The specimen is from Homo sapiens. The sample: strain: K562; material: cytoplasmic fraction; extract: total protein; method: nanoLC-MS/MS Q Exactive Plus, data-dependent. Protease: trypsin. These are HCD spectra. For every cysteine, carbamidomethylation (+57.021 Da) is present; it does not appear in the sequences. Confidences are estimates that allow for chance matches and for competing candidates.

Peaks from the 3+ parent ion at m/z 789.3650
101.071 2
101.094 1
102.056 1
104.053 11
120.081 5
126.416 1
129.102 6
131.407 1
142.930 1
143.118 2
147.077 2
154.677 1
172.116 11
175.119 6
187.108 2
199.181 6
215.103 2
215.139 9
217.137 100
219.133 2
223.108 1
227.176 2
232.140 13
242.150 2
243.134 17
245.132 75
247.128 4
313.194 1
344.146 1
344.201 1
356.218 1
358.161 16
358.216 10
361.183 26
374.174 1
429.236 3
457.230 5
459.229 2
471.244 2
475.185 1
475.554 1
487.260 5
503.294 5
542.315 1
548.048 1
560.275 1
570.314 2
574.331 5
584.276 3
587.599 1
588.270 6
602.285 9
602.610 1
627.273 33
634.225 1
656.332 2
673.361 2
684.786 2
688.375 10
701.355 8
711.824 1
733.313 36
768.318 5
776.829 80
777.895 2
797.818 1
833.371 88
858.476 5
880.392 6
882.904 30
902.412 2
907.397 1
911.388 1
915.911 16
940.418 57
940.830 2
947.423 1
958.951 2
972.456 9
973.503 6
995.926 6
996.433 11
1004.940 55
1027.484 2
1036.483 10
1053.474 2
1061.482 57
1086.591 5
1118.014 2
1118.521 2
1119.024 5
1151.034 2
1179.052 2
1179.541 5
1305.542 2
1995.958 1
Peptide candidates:
- MIIEDVLSPDTCVCRTDEGR: confident, 99%
Formula: C95H160N28O36S3 | Calculated monoisotopic mass: 2365.0712 Da | Bond coverage: 13 of 19 | Species: Homo sapiens | Residues the ladder does not order: T11-D17
Peak labels: a2 217.14 | y14²⁺ 833.37 | y13²⁺ 776.83 | b2 245.13 | y16²⁺ 940.42 | y18²⁺ 1061.48 | y17²⁺ 1004.94 | y12²⁺ 733.31 | y10²⁺ 627.27 | y15²⁺ 882.90 | y3 361.18 | internal-IE 243.13 | internal-IED 358.16 | y2 232.14 | imm(M) 104.05 | y17-NH3²⁺ 996.43 | b3 358.22 | b5 602.29 | internal-IE-CO 215.14 | b6 701.36 | internal-II-CO 199.18 | y17-H2O²⁺ 995.93 | y1 175.12 | internal-IEDV 457.23 | y19²⁺ M+2 1119.02 | b4 487.26 | y13-NH3²⁺ 768.32 | b5-H2O 584.28 | y19²⁺ M+1 1118.52 | internal-DV 215.10 | y11²⁺ 684.79 | a6 673.36 | internal-DV-CO 187.11 | internal-II 227.18 | internal-IIED 471.24 | y19²⁺ 1118.01 | internal-EDV 344.15 | imm(E) 102.06 | internal-IIE 356.22